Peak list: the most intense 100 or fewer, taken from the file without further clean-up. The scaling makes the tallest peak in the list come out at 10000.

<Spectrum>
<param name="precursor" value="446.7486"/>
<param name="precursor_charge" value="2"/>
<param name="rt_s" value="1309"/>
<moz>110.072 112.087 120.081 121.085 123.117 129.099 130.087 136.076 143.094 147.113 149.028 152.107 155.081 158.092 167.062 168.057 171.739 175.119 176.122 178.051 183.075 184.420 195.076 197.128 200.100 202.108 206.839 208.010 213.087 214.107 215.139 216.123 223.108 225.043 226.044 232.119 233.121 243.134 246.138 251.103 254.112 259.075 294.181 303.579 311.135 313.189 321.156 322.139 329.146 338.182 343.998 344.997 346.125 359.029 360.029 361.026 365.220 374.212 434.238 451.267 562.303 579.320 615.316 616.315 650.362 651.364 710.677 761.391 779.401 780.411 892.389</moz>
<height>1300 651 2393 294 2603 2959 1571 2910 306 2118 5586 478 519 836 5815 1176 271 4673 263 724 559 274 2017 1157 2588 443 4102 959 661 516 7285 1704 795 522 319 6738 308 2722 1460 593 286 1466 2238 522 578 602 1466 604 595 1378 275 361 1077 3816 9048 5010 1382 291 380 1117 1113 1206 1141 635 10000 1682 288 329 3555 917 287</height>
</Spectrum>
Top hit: LEAQIYR 99%
Mods: none; Molecular formula: C40H65N11O12; Precursor mass error: +1.4 ppm; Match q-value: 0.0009; From protein: Proteasome subunit alpha (psmA, Q8U0L6); Protein positions: 96-102; Organism: Pyrococcus furiosus; Stretches of unproven order: none
Peak assignments:
mz,ion
112.09,immonium R-NH3
136.08,immonium Y
158.09,y1-NH3
175.12,y1
176.12,y1 M+1
215.14,a2
243.13,b2
311.14,internal-EAQ-H2O
313.19,internal-AQI
321.16,y2-NH3
329.15,internal-EAQ
338.18,y2
434.24,y3-NH3
451.27,y3
562.30,y4-NH3
579.32,y4
650.36,y5
651.36,y5 M+1
761.39,y6-H2O
779.40,y6
780.41,y6 M+1

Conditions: The origin of the sample is Pyrococcus furiosus. Sample conditions: material: His-tag affinity eluate from cell lysate; genotype: His-tagged rpoD (RNA polymerase subunit D); treatment: pulldown bait: His-tagged RNA polymerase; time: 12 hours growth; medium: half-strength SME with yeast extract, peptone, pyruvate; setting: 95 °C, anaerobic. The protease here was trypsin. Tandem mass spectra were obtained on Q Exactive HF.